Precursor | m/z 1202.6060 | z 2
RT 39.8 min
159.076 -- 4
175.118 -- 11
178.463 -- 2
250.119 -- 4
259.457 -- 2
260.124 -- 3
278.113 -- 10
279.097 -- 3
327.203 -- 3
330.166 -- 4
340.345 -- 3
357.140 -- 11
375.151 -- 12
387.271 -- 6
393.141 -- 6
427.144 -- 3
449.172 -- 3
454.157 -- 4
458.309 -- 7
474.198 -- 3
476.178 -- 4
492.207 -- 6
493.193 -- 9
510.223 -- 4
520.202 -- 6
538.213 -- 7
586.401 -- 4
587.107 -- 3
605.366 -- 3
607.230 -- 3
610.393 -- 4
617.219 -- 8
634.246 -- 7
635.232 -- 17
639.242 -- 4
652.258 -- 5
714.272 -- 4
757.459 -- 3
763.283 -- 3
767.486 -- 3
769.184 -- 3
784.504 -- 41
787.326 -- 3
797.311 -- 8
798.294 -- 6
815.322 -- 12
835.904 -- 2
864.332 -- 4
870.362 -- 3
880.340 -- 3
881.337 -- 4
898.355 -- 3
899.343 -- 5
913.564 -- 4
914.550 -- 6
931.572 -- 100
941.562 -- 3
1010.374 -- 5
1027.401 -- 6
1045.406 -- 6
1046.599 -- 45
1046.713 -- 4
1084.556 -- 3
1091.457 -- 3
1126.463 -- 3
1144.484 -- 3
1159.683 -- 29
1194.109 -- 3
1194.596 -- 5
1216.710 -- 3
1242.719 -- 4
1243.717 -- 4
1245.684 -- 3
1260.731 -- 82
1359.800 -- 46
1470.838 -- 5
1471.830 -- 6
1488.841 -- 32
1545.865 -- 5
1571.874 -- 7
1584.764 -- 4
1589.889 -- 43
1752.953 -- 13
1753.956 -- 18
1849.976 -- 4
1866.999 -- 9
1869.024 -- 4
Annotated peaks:
175.118 y1 +R
387.271 y3 +LV
458.309 y4 +A
586.401 y5 +K
784.504 y7 +PT
931.572 y8 +F
1046.599 y9 +D
1159.683 y10 +I
1260.731 y11 +T
1359.800 y12 +V
1488.841 y13 +E
1589.889 y14 +T
1752.953 y15 +Y
1866.999 y16 +N
159.076 b2 +TG
260.124 b3 +T
375.151 b4 +D
538.213 b5 +Y
652.258 b6 +N
815.322 b7 +Y
1045.406 b9 +TE
1144.484 b10 +V
913.564 y8-H2O
914.550 y8-NH3
1242.719 y11-H2O
1470.838 y13-H2O
1571.874 y14-H2O
1849.976 y16-NH3
357.140 b4-H2O
520.202 b5-H2O
634.246 b6-H2O
635.232 b6-NH3
797.311 b7-H2O
798.294 b7-NH3
898.355 b8-H2O
899.343 b8-NH3
1027.401 b9-H2O
1126.463 b10-H2O
510.223 a5
787.326 a7
250.119 int(YN-CO)
278.113 int(YN)
279.097 int(DY)
327.203 int(PTK)
330.166 int(TEV)
393.141 int(DYN)
610.393 int(PTKALV)
1243.717 y11-H2O isotope
1471.830 y13-H2O isotope
1753.956 y15 isotope
Assignment: TGTDYNYTEVTIDFPTKALVR
Match probability: 99%
Mass error: +0.7 ppm
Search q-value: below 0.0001
Observed mass: 2403.197 Da
Residues the ladder does not order: T1-G2, P15-T16, L19-V20

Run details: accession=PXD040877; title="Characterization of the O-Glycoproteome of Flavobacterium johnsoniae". Sample organism: Flavobacterium johnsoniae UW101. Sample conditions: strain: UW101; extract: SDS-PAGE gel bands, trypsin digest. The proteins underwent trypsin digestion. Instrument = Orbitrap Fusion Lumos.